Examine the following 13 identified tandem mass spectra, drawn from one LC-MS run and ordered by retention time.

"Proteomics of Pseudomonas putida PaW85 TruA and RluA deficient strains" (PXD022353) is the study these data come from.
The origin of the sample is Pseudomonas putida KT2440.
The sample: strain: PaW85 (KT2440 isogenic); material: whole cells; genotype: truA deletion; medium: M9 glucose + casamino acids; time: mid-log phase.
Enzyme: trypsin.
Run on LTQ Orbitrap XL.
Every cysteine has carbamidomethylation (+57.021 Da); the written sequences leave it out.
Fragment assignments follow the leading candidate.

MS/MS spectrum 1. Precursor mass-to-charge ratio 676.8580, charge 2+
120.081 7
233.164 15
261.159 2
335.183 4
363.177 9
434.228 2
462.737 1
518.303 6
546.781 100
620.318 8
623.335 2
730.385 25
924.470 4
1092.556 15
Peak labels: 120.08 is imm(F) | 233.16 is a2 | 261.16 is b2 | 363.18 is int. PAGH | 434.23 is y7^2 | 462.74 is y8^2 | 518.30 is y4 | 546.78 is y10^2 | 620.32 is y11^2 | 623.34 is b6 | 730.39 is y6 | 924.47 is y8 | 1092.56 is y10
Peptide candidates:
1) LFPAGHPDKSQR: 99%
Modifications: none
Protein: ATP-dependent RNA helicase RhlE (rhlE, Q88D48)

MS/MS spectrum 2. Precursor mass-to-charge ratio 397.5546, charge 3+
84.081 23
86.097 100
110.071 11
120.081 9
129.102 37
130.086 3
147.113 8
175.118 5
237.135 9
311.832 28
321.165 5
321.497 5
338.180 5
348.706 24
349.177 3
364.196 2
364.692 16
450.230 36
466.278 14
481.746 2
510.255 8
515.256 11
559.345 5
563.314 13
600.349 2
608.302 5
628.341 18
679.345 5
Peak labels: 86.10 is imm(L/I) | 175.12 is y1 | 450.23 is y4 | 515.26 is b4 | 563.31 is y5 | 600.35 is a5 | 628.34 is b5
Peptide candidates:
1) QRETIITSSR: 99%
Modifications: none
Protein: Lipopolysaccharide export system protein LptC (lptC, Q88P97)

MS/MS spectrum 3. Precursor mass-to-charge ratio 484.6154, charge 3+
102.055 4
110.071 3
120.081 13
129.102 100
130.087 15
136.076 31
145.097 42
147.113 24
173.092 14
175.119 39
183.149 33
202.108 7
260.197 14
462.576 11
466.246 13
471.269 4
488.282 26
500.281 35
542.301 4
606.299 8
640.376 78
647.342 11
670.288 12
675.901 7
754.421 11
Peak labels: 145.10 is a2 | 173.09 is b2 | 175.12 is y1 | 488.28 is y4 | 640.38 is b6 | 675.90 is y12^2 | 754.42 is b7
Peptide candidates:
1) TATLRPNPLVVDR: 99%
Modifications: none
Protein: Proline iminopeptidase (pip, Q88D01)

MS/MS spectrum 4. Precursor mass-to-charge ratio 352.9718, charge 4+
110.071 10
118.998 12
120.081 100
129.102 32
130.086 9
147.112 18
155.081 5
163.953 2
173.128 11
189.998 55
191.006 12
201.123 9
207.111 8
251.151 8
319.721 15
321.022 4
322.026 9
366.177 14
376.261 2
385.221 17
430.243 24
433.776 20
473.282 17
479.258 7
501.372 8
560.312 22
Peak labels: 110.07 is imm(H) | 120.08 is imm(F) | 129.10 is y1-H2O | 130.09 is y1-NH3 | 147.11 is y1 | 155.08 is int. GP | 207.11 is b4-NH3^2 | 251.15 is int. LH | 319.72 is y5^2 | 366.18 is int. DLH | 376.26 is y6^2 | 430.24 is b4 | 433.78 is y7^2 | 479.26 is int. IDLH | 501.37 is y4
Peptide candidates:
1) KGPFIDLHLLKK: 99%
Modifications: none
Protein: Small ribosomal subunit protein uS19 (rpsS, Q88QN1)

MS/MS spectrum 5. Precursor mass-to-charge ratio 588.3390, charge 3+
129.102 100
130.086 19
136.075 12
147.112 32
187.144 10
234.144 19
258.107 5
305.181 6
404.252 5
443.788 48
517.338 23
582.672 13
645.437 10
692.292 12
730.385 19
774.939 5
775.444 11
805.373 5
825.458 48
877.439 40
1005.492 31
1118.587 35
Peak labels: 129.10 is y1-H2O | 130.09 is y1-NH3 | 147.11 is y1 | 187.14 is a2 | 234.14 is y2 | 258.11 is int. EAG | 305.18 is y3 | 404.25 is y4 | 443.79 is y9^2 | 517.34 is y5 | 582.67 is parent-NH3^3 | 645.44 is y6 | 730.39 is b6-H2O | 774.94 is y14^2 | 825.46 is y15^2 | 877.44 is b7 | 1005.49 is b9 | 1118.59 is b10
Peptide candidates:
1) ITTRFEEAGLKIVASK: 99%
Modifications: none
Protein: Nucleoside diphosphate kinase (ndk, Q88PK1)

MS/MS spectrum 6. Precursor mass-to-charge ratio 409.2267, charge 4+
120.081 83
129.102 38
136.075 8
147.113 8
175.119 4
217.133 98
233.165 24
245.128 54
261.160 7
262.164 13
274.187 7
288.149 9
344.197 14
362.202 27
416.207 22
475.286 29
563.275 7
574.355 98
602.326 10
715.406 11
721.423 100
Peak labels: 120.08 is imm(F) | 175.12 is y1 | 274.19 is y2 | 288.15 is b2 | 416.21 is b3 | 563.28 is b4 | 602.33 is y5 | 715.41 is y6
Peptide candidates:
1) RMQFLDKLAQEVR: 99%
Modifications: none
Protein: Co-chaperone protein HscB homolog (hscB, Q88PK5)

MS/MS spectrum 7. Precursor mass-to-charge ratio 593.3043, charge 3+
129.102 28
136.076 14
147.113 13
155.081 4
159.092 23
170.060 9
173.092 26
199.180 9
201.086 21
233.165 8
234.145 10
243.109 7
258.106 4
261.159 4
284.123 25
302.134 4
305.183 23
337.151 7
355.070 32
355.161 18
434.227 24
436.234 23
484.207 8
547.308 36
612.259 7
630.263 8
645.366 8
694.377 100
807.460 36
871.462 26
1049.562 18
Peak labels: 129.10 is y1-H2O | 147.11 is y1 | 173.09 is a2 | 201.09 is b2 | 233.17 is int. LF-CO | 234.15 is y2 | 243.11 is int. NQ | 258.11 is int. EQ | 261.16 is int. LF | 284.12 is b3-H2O | 302.13 is b3 | 305.18 is y3 | 355.16 is b4-H2O | 434.23 is y4 | 484.21 is b5-H2O | 547.31 is y5 | 612.26 is b6-H2O | 694.38 is y6 | 807.46 is y7 | 1049.56 is y9
Peptide candidates:
1) EATAEQVNQLFLEASK: 99%
Modifications: none
Protein: Glyceraldehyde-3-phosphate dehydrogenase (gapA, Q88P44)

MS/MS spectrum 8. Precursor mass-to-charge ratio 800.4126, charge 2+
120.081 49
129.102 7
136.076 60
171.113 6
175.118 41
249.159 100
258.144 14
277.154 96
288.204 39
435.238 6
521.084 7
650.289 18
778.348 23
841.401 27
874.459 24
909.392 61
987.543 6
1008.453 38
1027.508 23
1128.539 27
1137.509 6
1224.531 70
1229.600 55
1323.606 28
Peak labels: 120.08 is imm(F) | 136.08 is imm(Y) | 171.11 is b2 | 175.12 is y1 | 258.14 is b3 | 435.24 is y3 | 841.40 is y6 | 1027.51 is y8 | 1128.54 is y9 | 1229.60 is y10
Peptide candidates:
1) GISITTSVMQFPYR: 99%
Modifications: none
Protein: Peptide chain release factor 3 (prfC, Q88PH8)

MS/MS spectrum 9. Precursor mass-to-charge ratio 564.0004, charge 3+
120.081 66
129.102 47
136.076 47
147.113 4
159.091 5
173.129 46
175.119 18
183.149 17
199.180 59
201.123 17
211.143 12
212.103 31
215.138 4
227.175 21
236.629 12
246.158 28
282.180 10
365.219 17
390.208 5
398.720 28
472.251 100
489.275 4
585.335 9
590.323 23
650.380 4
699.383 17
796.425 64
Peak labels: 175.12 is y1 | 183.15 is int. LP-CO | 199.18 is a2 | 211.14 is int. LP | 212.10 is int. PN | 215.14 is int. TI | 227.18 is b2 | 236.63 is y4^2 | 246.16 is y2 | 282.18 is int. PLA | 390.21 is y7-NH3^2 | 398.72 is y7^2 | 472.25 is y4 | 585.34 is y5 | 699.38 is y6 | 796.43 is y7
Peptide candidates:
1) LLPLATIATPNLPEAR: 90%
Modifications: none
Protein: hydroxymethylpyrimidine kinase (thiD, Q88DP2)

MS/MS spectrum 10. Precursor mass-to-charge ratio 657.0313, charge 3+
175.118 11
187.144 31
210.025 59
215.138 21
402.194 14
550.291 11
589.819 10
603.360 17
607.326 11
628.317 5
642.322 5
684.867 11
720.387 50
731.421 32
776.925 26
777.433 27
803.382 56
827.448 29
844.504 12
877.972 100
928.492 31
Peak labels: 175.12 is y1 | 187.14 is a2 | 215.14 is b2 | 628.32 is y9^2 | 684.87 is y10^2 | 720.39 is y11^2 | 776.93 is y12^2 | 777.43 is y12^2 13C | 827.45 is y13^2 | 877.97 is y14^2 | 928.49 is y15^2
Peptide candidates:
1) LTTTLAIYELELYNRR: 99%
Modifications: none
Protein: Outer membrane ferric siderophore receptor (PP_0267, Q88R67)

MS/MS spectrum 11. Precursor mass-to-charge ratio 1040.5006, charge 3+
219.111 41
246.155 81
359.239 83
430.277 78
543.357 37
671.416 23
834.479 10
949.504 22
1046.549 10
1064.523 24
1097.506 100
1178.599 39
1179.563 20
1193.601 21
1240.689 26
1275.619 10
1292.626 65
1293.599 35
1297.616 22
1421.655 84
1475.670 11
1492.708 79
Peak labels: 219.11 is b2 | 246.16 is y2 | 359.24 is y3 | 430.28 is y4 | 543.36 is y5 | 671.42 is y6 | 834.48 is y7 | 949.50 is y8 | 1064.52 is y9 | 1097.51 is y19-H2O^2 | 1292.63 is y11 | 1421.66 is y12 | 1475.67 is y13-NH3 | 1492.71 is y13
Peptide candidates:
1) AFVSTMDGVNLDTYLAENNDDYQLALAR: 90%
Modifications: none
Protein: Uncharacterized protein (PP_5651, A0A140FWK1)

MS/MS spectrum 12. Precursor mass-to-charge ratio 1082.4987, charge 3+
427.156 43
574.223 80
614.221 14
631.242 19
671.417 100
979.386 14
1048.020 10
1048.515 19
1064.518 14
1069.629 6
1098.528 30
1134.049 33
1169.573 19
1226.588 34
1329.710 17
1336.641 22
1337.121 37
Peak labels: 427.16 is b5 | 574.22 is b6 | 614.22 is b7-NH3 | 631.24 is b7 | 671.42 is y6 | 979.39 is b10 | 1048.02 is y19^2 | 1048.52 is y19^2 13C | 1069.63 is y10 | 1098.53 is y20^2 | 1134.05 is y21^2 | 1169.57 is y22^2 | 1226.59 is y23^2 | 1329.71 is y12 | 1336.64 is y25^2
Peptide candidates:
1) [-17.0265]-QGSGNFGYNAATGEYGDMIEMGILDPAKVTR: 90%
Modifications: cyclisation to pyroglutamate on the N-terminus
Protein: Chaperonin GroEL (groEL, Q88N55)

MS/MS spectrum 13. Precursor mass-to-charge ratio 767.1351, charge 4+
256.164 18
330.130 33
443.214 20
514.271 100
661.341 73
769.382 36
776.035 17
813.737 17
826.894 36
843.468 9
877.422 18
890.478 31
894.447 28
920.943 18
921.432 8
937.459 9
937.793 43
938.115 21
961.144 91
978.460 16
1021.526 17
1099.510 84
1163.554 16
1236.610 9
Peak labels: 256.16 is b3 | 330.13 is int. AEE | 443.21 is int. LAEE | 514.27 is y4 | 661.34 is y5 | 769.38 is y13^2 | 776.04 is y20^3 | 813.74 is y21^3 | 826.89 is y14^2 | 877.42 is y15^2 | 890.48 is y7 | 894.45 is y23^3 | 920.94 is y16^2 | 937.46 is y24^3 | 961.14 is y25^3 | 1021.53 is y8 | 1099.51 is y19^2 | 1163.55 is y20^2 | 1236.61 is y10
Peptide candidates:
1) ALAEEILKGWNSTDGMLSQMTKFPNQR: 99%
Modifications: none
Protein: Imelysin-like domain-containing protein (PP_0909, Q88PE1)